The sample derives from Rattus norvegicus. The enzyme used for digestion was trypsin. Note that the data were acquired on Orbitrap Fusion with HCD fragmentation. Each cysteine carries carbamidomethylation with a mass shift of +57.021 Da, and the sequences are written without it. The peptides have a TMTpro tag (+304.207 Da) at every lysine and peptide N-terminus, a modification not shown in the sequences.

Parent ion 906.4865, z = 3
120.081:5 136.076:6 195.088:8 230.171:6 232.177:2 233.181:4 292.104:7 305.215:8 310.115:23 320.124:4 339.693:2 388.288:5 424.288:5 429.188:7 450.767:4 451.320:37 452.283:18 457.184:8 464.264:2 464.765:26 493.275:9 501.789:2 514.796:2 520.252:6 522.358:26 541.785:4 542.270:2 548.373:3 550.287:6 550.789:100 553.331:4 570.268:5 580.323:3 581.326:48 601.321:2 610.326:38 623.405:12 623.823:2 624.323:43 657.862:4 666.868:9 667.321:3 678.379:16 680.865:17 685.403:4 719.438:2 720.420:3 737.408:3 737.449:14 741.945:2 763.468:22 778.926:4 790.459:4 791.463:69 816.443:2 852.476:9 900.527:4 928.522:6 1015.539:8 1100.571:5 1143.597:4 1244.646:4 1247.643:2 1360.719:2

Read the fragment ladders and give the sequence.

The precursor has m/z 906.4865 and charge 3+, which gives a neutral mass of 2716.438 Da.

From a start of water plus a proton (19.018), the y ions read from the C-terminal end:
y1 451.320: +432.302 = K(+304.21)
y2 522.358: +71.038 = A
y3 623.405: +101.047 = T
y4 737.449: +114.044 = N
y5 852.476: +115.027 = D
y6 1015.539: +163.063 = Y
y(n) 1143.597: +128.058 = perhaps Q, or A + G (order unknown)
y(n) 1244.646: +101.049 = T
Delta mass, final y ion to intact peptide (MH+): 1472.80 = unidentified residues

b series, reading in from the N-terminus, initial value a proton (1.007):
b1 452.283: +451.276 = F with the terminal +304.21
b2 581.326: +129.043 = E
b3 678.379: +97.053 = P
b4 791.463: +113.084 = L/I
b5 928.522: +137.059 = H
b7 1100.571: +172.049 = perhaps D + G (order unknown)
b8 1247.643: +147.072 = F
b9 1360.719: +113.076 = L/I

The complement of y 1244.646 lies 113.09 from b 1360.719: L/I

Reading, N- to C-terminus: FEPLH[gap 172.049]FLLT[gap 128.058]YDNTAK (unresolved stretches are given as masses). Each L may be isoleucine.

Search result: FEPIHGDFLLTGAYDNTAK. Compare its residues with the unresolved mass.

- GD: calculated 172.048, observed 172.049
- GA: calculated 128.059, observed 128.058
Whole peptide: calculated 2716.436 Da, measured 2716.438.

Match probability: 0.99
Assignments:
- 550.789: b7++
- 791.463: b4
- 581.326: b2
- 624.323: b8++
- 451.320: y1
- 464.765: b5++
- 522.358: y2
- 310.115: int HGD
- 763.468: a4
- 452.283: b1
- 680.865: b9++
- 678.379: b3
- 737.449: y4
- 623.405: y3
- 493.275: b6++
- 852.476: y5
- 195.088: int HG
- 305.215: cleaved tag
- 1015.539: y6
- 457.184: int HGDF
- 928.522: b5
- 520.252: int PIHGD
- 136.076: imm(Y)
- 120.081: imm(F)
- 424.288: a1
- 1100.571: b7
- 1143.597: y8
- 1244.646: y9
- 778.926: b11-H2O++
- 553.331: a2
- 541.785: b7-H2O++
- 320.124: int GDF
- 900.527: a5
- 720.420: y4-NH3
- 737.408: b10++
- 667.321: int PIHGDF
- 1360.719: b9
- 816.443: b12++
- 719.438: y4-H2O
- 1247.643: b8